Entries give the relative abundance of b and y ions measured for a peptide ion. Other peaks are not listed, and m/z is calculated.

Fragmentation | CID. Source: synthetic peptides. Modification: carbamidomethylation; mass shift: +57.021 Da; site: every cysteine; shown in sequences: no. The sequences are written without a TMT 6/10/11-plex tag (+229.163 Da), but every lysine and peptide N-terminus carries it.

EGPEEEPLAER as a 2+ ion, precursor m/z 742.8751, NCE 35
m/z:1310.63 | relInt:28 | id:b10; m/z:1181.59 | relInt:11 | id:b9; m/z:1126.54 | relInt:51 | id:y10; m/z:1110.55 | relInt:15 | id:b8; m/z:1069.52 | relInt:19 | id:y9; m/z:997.47 | relInt:2 | id:b7; m/z:972.46 | relInt:1 | id:y8; m/z:900.41 | relInt:100 | id:b6; m/z:843.42 | relInt:22 | id:y7; m/z:771.37 | relInt:40 | id:b5;
m/z:714.38 | relInt:30 | id:y6; m/z:642.33 | relInt:33 | id:b4; m/z:585.34 | relInt:100 | id:y5; m/z:513.29 | relInt:3 | id:b3; m/z:488.28 | relInt:1 | id:y4; m/z:416.23 | relInt:12 | id:b2; m/z:375.20 | relInt:3 | id:y3; m/z:359.21 | relInt:30 | id:b1; m/z:304.16 | relInt:1 | id:y2

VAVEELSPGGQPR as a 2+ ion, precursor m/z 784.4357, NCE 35
m/z:1393.75 | relInt:4 | id:b12; m/z:1296.70 | relInt:23 | id:b11; m/z:1239.63 | relInt:100 | id:y12; m/z:1168.60 | relInt:51 | id:y11; m/z:1111.62 | relInt:4 | id:b9; m/z:1069.53 | relInt:71 | id:y10; m/z:1054.60 | relInt:1 | id:b8; m/z:957.55 | relInt:80 | id:b7; m/z:940.48 | relInt:55 | id:y9; m/z:870.51 | relInt:51 | id:b6;
m/z:811.44 | relInt:64 | id:y8; m/z:757.43 | relInt:70 | id:b5; m/z:698.36 | relInt:56 | id:y7; m/z:628.39 | relInt:52 | id:b4; m/z:611.33 | relInt:76 | id:y6; m/z:514.27 | relInt:4 | id:y5; m/z:499.34 | relInt:44 | id:b3; m/z:457.25 | relInt:3 | id:y4; m/z:400.28 | relInt:54 | id:b2; m/z:329.24 | relInt:45 | id:b1;
m/z:272.17 | relInt:7 | id:y2

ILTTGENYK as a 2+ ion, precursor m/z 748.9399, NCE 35
m/z:1154.63 | relInt:100 | id:y8; m/z:1121.60 | relInt:21 | id:b8; m/z:1041.54 | relInt:79 | id:y7; m/z:958.54 | relInt:18 | id:b7; m/z:940.49 | relInt:52 | id:y6; m/z:844.50 | relInt:28 | id:b6; m/z:839.45 | relInt:47 | id:y5; m/z:782.42 | relInt:16 | id:y4; m/z:715.46 | relInt:14 | id:b5; m/z:658.43 | relInt:21 | id:b4;
m/z:653.38 | relInt:34 | id:y3; m/z:577.82 | relInt:2 | id:y8^2+; m/z:557.39 | relInt:33 | id:b3; m/z:539.34 | relInt:23 | id:y2; m/z:456.34 | relInt:44 | id:b2; m/z:376.28 | relInt:35 | id:y1; m/z:343.25 | relInt:49 | id:b1

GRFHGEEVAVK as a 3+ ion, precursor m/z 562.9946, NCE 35
m/z:1311.70 | relInt:4 | id:b10; m/z:1141.60 | relInt:2 | id:b8; m/z:1097.62 | relInt:2 | id:y8; m/z:1042.53 | relInt:2 | id:b7; m/z:960.56 | relInt:9 | id:y7; m/z:913.48 | relInt:2 | id:b6; m/z:903.53 | relInt:4 | id:y6; m/z:774.49 | relInt:24 | id:y5; m/z:727.42 | relInt:4 | id:b4; m/z:700.90 | relInt:2 | id:y10^2+;
m/z:656.35 | relInt:33 | id:b10^2+; m/z:645.45 | relInt:46 | id:y4; m/z:622.85 | relInt:4 | id:y9^2+; m/z:606.82 | relInt:70 | id:b9^2+; m/z:590.36 | relInt:7 | id:b3; m/z:571.30 | relInt:26 | id:b8^2+; m/z:549.31 | relInt:74 | id:y8^2+; m/z:546.38 | relInt:93 | id:y3; m/z:521.77 | relInt:100 | id:b7^2+; m/z:480.78 | relInt:2 | id:y7^2+;
m/z:475.34 | relInt:52 | id:y2; m/z:457.25 | relInt:70 | id:b6^2+; m/z:443.29 | relInt:22 | id:b2; m/z:392.72 | relInt:7 | id:b5^2+; m/z:387.75 | relInt:2 | id:y5^2+; m/z:376.28 | relInt:61 | id:y1; m/z:364.21 | relInt:9 | id:b4^2+; m/z:222.15 | relInt:4 | id:b2^2+

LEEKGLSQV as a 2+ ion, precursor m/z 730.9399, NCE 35
m/z:1215.73 | relInt:3 | id:b7; m/z:1128.70 | relInt:6 | id:b6; m/z:1118.63 | relInt:14 | id:y8; m/z:1015.62 | relInt:2 | id:b5; m/z:989.58 | relInt:15 | id:y7; m/z:958.60 | relInt:4 | id:b4; m/z:860.54 | relInt:17 | id:y6; m/z:672.40 | relInt:100 | id:b8^2+; m/z:608.37 | relInt:24 | id:b7^2+; m/z:601.34 | relInt:17 | id:b3;
m/z:564.86 | relInt:46 | id:b6^2+; m/z:508.31 | relInt:18 | id:b5^2+; m/z:479.80 | relInt:9 | id:b4^2+; m/z:472.30 | relInt:17 | id:b2; m/z:343.25 | relInt:9 | id:b1

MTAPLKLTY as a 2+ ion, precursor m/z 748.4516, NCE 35
m/z:1135.69 | relInt:46 | id:y8; m/z:1100.69 | relInt:1 | id:b6; m/z:1034.64 | relInt:30 | id:y7; m/z:963.61 | relInt:95 | id:y6; m/z:866.55 | relInt:4 | id:y5; m/z:753.47 | relInt:8 | id:y4; m/z:657.91 | relInt:73 | id:b8^2+; m/z:630.35 | relInt:5 | id:b4; m/z:607.39 | relInt:96 | id:b7^2+; m/z:568.35 | relInt:6 | id:y8^2+;
m/z:550.85 | relInt:100 | id:b6^2+; m/z:533.30 | relInt:48 | id:b3; m/z:482.31 | relInt:2 | id:y6^2+; m/z:462.26 | relInt:38 | id:b2; m/z:361.21 | relInt:32 | id:b1

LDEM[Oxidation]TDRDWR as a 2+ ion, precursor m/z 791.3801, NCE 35
m/z:1407.64 | relInt:3 | id:b9; m/z:1221.56 | relInt:83 | id:b8; m/z:1124.48 | relInt:8 | id:y8; m/z:1106.53 | relInt:7 | id:b7; m/z:995.44 | relInt:2 | id:y7; m/z:950.43 | relInt:19 | id:b6; m/z:747.35 | relInt:10 | id:y5; m/z:734.36 | relInt:2 | id:b4; m/z:704.32 | relInt:5 | id:b9^2+; m/z:632.33 | relInt:17 | id:y4;
m/z:611.28 | relInt:3 | id:b8^2+; m/z:587.32 | relInt:4 | id:b3; m/z:562.74 | relInt:2 | id:y8^2+; m/z:476.23 | relInt:6 | id:y3; m/z:458.28 | relInt:24 | id:b2; m/z:361.20 | relInt:100 | id:y2; m/z:343.25 | relInt:3 | id:b1

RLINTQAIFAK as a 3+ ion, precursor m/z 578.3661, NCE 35
m/z:1139.71 | relInt:3 | id:b8; m/z:1026.63 | relInt:8 | id:b7; m/z:955.59 | relInt:2 | id:b6; m/z:906.56 | relInt:1 | id:y6; m/z:778.50 | relInt:15 | id:y5; m/z:726.48 | relInt:1 | id:b4; m/z:707.47 | relInt:14 | id:y4; m/z:679.41 | relInt:100 | id:b10^2+; m/z:674.41 | relInt:2 | id:y10^2+; m/z:643.89 | relInt:27 | id:b9^2+;
m/z:594.38 | relInt:49 | id:y3; m/z:570.36 | relInt:41 | id:b8^2+; m/z:561.33 | relInt:2 | id:y8^2+; m/z:513.82 | relInt:65 | id:b7^2+; m/z:478.30 | relInt:34 | id:b6^2+; m/z:453.78 | relInt:2 | id:y6^2+; m/z:447.31 | relInt:31 | id:y2; m/z:414.27 | relInt:2 | id:b5^2+; m/z:386.27 | relInt:2 | id:b1; m/z:376.28 | relInt:68 | id:y1;
m/z:363.74 | relInt:1 | id:b4^2+; m/z:297.69 | relInt:1 | id:y3^2+; m/z:188.64 | relInt:2 | id:y1^2+